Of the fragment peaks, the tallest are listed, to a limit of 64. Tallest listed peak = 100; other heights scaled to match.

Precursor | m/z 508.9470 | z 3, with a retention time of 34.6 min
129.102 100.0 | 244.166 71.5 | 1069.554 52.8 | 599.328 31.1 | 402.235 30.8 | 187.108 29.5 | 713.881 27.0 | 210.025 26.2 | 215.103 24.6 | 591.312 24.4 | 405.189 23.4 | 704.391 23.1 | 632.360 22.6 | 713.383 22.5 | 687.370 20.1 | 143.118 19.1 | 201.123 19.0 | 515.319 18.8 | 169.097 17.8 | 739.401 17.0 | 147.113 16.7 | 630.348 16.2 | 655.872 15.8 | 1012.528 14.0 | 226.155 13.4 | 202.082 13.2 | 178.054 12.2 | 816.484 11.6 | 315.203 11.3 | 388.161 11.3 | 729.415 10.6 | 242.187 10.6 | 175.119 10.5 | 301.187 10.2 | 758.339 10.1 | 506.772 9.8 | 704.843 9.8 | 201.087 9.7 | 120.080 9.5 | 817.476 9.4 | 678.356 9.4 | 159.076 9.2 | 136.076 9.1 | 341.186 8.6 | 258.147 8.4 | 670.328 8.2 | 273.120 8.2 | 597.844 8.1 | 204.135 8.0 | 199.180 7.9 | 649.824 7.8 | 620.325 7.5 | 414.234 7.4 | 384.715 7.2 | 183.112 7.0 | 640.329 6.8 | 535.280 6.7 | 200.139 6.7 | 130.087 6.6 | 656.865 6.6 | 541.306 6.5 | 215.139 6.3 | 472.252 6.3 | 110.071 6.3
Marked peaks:
129.102 → y1-H2O
244.166 → y2
1069.554 → y10
599.328 → y11++
402.235 → y4
187.108 → a2
713.881 → y13++ isotope
215.103 → b2
713.383 → y13++
687.370 → y6
201.123 → int(IS)
515.319 → y5
169.097 → int(AP)
739.401 → b7
147.113 → y1
655.872 → y12++
1012.528 → y9
226.155 → y2-H2O
315.203 → y3
242.187 → int(LK)
506.772 → y9++
159.076 → int(SA)
414.234 → int(DLKG)
384.715 → y7-H2O++
183.112 → int(IS-H2O)
535.280 → y10++
130.087 → y1-NH3
Top candidate: VDLKGPEVD(cam)ISAPK
Posterior probability: 35%
Other possibilities: VDLKGPE(cam)VDISAPK 35%; another sequence or form 30%
Neutral mass: 1523.819 Da

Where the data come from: The sample was taken from Mus musculus. Sample conditions: material: keratinocytes; genotype: Cre-inducible TurboID-MAP3K1 transgenic. Cleaved with trypsin. Instrument and fragmentation method: Orbitrap Eclipse, HCD.